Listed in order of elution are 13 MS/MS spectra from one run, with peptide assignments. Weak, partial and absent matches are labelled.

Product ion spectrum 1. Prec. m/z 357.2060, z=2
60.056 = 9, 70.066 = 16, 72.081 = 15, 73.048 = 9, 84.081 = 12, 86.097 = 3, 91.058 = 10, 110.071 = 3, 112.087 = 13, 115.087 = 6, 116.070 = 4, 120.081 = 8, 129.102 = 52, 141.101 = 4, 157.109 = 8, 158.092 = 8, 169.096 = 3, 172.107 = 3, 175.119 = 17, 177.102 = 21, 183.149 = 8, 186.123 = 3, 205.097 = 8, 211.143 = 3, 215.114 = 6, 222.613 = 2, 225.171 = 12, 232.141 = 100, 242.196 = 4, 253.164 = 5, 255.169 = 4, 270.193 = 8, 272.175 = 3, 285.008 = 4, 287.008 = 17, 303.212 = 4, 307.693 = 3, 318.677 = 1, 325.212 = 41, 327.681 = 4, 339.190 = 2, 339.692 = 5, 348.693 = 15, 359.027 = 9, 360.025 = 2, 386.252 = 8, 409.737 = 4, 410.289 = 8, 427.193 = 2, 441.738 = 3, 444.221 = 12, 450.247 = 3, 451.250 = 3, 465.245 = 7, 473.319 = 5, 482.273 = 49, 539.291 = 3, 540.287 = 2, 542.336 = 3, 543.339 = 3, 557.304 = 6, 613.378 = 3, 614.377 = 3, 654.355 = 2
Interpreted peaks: no ion series assigned
Sequence: no confident match
Measured neutral mass: 712.397 Da

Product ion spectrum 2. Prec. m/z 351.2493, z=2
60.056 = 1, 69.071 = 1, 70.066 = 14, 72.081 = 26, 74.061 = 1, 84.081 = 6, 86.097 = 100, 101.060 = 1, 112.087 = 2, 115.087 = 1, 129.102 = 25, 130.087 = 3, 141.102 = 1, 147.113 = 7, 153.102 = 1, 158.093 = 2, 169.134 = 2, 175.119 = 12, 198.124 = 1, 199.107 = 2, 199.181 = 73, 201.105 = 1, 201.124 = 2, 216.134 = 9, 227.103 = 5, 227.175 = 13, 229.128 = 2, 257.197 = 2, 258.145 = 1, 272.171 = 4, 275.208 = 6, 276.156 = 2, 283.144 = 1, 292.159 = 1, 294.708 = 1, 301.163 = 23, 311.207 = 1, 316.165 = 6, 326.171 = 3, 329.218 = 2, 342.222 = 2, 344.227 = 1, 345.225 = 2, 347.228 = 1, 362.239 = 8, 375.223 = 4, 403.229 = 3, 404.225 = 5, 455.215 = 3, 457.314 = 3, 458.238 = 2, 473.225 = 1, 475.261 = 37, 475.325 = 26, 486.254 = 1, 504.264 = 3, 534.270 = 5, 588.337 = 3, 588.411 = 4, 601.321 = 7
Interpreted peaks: no ion series assigned
Sequence: unidentified
Measured neutral mass: 700.484 Da

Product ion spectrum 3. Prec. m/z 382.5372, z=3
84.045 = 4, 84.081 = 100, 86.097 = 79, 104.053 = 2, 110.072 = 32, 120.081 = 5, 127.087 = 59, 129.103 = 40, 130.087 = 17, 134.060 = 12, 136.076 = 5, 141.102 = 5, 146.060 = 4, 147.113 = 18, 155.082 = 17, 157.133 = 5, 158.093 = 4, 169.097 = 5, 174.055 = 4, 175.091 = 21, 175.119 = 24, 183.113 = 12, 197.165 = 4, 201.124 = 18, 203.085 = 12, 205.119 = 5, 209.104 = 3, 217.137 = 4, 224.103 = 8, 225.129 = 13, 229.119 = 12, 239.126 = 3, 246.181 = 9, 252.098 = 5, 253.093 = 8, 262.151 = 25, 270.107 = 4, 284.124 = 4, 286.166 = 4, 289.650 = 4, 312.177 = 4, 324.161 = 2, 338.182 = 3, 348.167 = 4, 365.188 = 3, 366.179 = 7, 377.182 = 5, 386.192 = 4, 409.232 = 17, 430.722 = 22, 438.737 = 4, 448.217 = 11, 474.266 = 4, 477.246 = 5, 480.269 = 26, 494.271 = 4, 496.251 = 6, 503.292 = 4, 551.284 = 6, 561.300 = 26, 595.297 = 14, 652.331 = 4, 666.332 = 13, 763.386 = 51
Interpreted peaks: no ion series assigned
Sequence: no confident match
Measured neutral mass: 1144.590 Da
Some peaks fit a peptide that may have been co-isolated: LDGPPADAPHR/3 at m/z 382.53, with y1 175.119, b2 229.119, y2 312.177, y3 409.232, y4 480.269, b6 551.284, y5 595.297, y6 666.332, y7 763.386

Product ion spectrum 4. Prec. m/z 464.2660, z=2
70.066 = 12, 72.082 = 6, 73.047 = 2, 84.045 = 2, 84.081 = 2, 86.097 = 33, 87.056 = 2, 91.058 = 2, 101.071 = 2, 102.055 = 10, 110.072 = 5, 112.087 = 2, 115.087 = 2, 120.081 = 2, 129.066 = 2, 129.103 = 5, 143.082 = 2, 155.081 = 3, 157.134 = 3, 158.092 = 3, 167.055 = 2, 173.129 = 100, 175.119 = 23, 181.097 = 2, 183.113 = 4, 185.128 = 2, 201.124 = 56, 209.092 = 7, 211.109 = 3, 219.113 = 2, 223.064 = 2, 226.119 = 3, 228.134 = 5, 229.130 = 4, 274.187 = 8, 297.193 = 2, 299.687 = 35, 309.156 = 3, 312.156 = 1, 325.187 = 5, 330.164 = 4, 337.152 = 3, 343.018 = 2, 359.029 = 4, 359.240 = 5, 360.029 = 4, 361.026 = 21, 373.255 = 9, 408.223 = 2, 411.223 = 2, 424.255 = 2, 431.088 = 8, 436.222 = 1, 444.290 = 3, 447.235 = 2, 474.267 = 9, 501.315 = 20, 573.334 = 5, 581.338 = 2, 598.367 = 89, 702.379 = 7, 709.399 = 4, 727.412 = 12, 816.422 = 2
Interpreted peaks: no ion series assigned
Sequence: no confident match
Measured neutral mass: 926.517 Da
Some peaks fit a peptide that may have been co-isolated: LNEVDAIR/2 at m/z 465.26, with y1 175.119, b2 228.134, y3 359.240, y4 474.267, y5 573.334, y6 702.379, y7 816.422

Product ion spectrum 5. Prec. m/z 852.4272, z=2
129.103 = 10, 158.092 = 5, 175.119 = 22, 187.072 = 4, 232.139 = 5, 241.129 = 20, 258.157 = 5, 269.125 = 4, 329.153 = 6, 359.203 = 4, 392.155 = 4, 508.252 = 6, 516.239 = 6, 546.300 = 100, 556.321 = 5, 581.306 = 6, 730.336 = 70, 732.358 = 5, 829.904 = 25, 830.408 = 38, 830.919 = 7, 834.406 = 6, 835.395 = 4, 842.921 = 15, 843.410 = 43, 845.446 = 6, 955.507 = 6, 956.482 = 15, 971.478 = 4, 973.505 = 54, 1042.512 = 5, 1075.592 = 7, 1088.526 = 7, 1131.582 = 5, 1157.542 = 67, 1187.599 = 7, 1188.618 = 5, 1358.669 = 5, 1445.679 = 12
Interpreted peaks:
mz,ion
175.119,y1
232.139,y2
546.300,y5
732.358,y7
845.446,y8
973.505,y9
1088.526,y10
1187.599,y11
1445.679,y13
258.157,b2
516.239,b4
730.336,b6
971.478,b8
1042.512,b9
1157.542,b10
158.092,y1-NH3
329.153,y3-NH3
955.507,y9-H2O
956.482,y9-NH3
241.129,b2-NH3
359.203,a3
842.921,precursor-H2O^2
843.410,precursor-NH3^2
187.072,internal-AD
Sequence: TREEVDQLADSLNGR selected as M+1
Probability: 90%
Cleavages seen: 10 of 14
Measured neutral mass: 1702.840 Da (M+1 peak)
Order not fixed by the main ion series: T1-R2, S11-N13

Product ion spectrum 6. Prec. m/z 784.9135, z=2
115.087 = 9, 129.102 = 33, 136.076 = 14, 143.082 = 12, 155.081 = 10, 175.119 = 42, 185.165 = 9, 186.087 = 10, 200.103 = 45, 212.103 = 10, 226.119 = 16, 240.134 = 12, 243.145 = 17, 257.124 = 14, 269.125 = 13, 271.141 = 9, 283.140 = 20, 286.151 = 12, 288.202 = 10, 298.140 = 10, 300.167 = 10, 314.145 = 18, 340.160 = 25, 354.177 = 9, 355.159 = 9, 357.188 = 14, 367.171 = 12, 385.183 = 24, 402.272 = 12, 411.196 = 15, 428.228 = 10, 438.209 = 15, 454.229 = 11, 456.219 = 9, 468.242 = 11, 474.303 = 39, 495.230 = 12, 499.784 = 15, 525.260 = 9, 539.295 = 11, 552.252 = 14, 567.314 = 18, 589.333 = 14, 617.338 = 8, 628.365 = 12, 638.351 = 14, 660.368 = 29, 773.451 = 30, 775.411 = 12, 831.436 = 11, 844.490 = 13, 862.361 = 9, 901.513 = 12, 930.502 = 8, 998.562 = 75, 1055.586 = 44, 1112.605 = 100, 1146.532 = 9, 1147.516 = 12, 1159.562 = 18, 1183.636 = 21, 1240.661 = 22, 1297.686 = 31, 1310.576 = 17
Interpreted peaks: no ion series assigned
Sequence: not identified
Measured neutral mass: 1567.812 Da
Some peaks fit a peptide that may have been co-isolated: AAGAGGAGGPGALADSVLR/2 at m/z 784.41, with b2 143.082, y1 175.119, b3 200.103, b4 271.141, y2 288.202, b6 385.183, b7 456.219, y4 474.303, y5 589.333, y6 660.368, y7 773.451, y8 844.490, y9 901.513, y10 998.562, y11 1055.586, y12 1112.605, y13 1183.636, y14 1240.661, y15 1297.686

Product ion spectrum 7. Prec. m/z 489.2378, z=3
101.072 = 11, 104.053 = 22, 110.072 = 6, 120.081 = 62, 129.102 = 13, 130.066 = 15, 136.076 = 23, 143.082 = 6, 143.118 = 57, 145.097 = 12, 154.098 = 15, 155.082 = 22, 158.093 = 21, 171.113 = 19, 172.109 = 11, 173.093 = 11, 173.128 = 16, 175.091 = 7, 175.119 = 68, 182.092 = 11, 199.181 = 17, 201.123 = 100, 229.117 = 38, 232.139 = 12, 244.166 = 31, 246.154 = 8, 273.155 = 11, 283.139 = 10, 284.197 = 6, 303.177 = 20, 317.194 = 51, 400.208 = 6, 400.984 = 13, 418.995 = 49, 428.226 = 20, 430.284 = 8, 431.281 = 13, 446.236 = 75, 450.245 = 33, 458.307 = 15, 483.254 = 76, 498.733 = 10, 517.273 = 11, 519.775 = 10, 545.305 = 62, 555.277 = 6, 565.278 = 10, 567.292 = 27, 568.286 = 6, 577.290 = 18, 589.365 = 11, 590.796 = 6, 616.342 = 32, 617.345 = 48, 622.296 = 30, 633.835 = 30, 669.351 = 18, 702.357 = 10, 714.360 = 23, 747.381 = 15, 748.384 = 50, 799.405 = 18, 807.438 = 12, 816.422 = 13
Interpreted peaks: no ion series assigned
Sequence: none found
Measured neutral mass: 1464.692 Da

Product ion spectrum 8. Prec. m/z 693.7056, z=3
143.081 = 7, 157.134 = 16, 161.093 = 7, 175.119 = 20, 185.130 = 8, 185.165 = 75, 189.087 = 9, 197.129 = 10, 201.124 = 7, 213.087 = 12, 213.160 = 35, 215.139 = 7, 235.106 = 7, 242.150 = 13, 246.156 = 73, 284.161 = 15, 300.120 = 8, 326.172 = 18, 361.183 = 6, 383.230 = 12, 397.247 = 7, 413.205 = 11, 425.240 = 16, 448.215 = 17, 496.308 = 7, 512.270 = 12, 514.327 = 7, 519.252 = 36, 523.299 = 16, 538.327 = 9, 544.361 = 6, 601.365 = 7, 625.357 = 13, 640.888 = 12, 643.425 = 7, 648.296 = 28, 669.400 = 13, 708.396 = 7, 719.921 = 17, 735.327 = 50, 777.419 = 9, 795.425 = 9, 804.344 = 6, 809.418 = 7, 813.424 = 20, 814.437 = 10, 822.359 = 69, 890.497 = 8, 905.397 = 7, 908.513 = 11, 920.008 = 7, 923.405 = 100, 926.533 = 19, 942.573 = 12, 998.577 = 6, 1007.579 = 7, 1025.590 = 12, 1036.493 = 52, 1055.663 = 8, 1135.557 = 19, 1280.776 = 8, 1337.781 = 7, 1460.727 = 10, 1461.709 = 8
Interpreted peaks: no ion series assigned
Sequence: not identified
Measured neutral mass: 2078.095 Da

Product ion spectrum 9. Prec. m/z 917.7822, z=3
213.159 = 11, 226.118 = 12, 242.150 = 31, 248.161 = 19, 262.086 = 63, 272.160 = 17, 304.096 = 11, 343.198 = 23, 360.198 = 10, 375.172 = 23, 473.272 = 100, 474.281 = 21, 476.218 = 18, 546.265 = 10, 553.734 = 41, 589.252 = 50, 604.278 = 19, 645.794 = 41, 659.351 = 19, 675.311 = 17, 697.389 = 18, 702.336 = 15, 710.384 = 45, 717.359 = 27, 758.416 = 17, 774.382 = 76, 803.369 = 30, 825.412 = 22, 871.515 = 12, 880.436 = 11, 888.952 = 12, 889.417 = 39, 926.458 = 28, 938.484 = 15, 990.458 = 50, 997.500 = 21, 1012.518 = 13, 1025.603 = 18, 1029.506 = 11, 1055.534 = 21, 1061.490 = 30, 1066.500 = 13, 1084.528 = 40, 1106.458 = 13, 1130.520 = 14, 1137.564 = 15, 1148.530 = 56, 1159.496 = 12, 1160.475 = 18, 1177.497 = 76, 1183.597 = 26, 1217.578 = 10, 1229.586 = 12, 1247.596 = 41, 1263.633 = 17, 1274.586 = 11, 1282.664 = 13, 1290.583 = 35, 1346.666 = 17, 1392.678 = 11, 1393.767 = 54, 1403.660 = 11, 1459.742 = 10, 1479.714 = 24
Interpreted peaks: no ion series assigned
Sequence: no peptide assigned
Measured neutral mass: 2750.325 Da

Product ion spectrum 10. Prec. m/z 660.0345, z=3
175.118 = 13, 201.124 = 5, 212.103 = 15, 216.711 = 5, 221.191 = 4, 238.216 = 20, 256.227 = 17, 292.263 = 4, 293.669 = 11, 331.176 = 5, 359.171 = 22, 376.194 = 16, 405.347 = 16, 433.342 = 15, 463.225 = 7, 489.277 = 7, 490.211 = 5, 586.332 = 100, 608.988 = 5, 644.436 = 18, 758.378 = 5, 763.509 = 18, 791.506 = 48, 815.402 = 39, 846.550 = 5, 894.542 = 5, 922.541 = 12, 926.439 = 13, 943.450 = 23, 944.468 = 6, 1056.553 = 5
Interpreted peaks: no ion series assigned
Sequence: no confident match
Measured neutral mass: 1977.082 Da

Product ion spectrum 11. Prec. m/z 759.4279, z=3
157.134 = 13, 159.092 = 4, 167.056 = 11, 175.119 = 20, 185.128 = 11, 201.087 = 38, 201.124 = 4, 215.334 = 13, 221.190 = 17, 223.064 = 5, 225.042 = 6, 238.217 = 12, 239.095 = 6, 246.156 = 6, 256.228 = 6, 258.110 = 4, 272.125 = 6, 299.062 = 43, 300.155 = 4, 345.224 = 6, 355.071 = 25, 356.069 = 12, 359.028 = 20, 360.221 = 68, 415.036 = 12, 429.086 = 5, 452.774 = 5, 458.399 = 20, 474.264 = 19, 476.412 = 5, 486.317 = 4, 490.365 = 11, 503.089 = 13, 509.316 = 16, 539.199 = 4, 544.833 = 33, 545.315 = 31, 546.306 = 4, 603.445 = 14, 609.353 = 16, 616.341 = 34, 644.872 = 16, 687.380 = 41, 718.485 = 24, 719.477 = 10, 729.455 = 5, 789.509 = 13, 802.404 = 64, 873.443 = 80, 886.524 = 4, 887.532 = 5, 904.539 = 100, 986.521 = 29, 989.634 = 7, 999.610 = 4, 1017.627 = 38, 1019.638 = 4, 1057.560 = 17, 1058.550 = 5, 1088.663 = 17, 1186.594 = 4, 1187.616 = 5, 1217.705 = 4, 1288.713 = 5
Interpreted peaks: no ion series assigned
Sequence: unidentified
Measured neutral mass: 2275.262 Da

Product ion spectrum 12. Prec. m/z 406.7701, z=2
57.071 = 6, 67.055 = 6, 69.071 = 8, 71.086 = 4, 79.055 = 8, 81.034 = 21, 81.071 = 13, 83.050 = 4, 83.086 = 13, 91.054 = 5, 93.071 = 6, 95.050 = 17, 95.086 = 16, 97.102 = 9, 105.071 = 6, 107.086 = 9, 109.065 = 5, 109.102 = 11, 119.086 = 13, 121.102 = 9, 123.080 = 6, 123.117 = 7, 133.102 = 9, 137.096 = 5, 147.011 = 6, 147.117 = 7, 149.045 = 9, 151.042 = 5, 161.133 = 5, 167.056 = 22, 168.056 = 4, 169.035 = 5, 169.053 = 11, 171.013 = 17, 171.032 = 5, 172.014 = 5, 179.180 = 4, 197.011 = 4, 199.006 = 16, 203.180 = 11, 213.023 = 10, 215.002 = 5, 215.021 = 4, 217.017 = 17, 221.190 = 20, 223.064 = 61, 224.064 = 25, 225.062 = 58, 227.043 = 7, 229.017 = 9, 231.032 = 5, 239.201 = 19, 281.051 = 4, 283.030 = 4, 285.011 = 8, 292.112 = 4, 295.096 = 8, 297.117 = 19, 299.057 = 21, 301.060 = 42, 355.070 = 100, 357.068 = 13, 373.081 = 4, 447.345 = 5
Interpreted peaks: no ion series assigned
Sequence: not identified
Measured neutral mass: 811.526 Da

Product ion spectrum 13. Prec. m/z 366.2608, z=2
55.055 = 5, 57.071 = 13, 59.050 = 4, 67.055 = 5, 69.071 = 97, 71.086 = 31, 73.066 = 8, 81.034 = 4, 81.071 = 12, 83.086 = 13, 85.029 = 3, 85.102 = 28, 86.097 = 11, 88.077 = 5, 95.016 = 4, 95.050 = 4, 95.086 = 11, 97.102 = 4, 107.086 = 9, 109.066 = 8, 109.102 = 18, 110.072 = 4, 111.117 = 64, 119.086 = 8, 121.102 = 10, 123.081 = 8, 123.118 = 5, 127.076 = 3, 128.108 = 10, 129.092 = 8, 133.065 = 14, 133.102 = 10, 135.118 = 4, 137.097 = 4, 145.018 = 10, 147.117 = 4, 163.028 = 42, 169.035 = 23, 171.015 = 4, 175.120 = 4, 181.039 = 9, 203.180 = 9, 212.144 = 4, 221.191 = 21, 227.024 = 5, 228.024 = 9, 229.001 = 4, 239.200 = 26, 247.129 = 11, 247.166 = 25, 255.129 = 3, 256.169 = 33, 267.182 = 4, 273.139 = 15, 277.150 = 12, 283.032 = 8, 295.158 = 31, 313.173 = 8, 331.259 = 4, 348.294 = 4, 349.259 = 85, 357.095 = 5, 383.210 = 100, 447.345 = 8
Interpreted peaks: no ion series assigned
Sequence: no confident match
Measured neutral mass: 730.507 Da

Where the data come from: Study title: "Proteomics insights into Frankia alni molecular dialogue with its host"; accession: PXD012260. The sample under study is from Frankia alni ACN14a. Proteomic profiling of the nitrogen-fixing actinobacterium Frankia alni ACN14a to define proteins involved in its molecular dialogue with its actinorhizal plant host. Recorded for this sample: strain: ACN14a. Protease used: trypsin. Spectra from Q Exactive.